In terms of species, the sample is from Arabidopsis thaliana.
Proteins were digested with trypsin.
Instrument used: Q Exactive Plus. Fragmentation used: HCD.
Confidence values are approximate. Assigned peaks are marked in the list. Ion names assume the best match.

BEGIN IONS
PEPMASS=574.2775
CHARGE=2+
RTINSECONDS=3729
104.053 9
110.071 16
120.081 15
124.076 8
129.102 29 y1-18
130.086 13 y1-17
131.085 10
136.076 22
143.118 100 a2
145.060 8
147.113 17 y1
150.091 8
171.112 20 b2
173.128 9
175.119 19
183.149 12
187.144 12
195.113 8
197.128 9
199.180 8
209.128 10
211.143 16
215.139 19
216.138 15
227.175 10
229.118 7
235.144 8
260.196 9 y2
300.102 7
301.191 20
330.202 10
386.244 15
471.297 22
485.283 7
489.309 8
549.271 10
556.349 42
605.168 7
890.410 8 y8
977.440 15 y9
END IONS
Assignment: GISGDDDDLLK
ID confidence: very likely, 90%
Monoisotopic mass: 1146.5404 Da; Mass error: -0.0 ppm; Bond coverage: 4 of 10; Observed mass: 1146.540 Da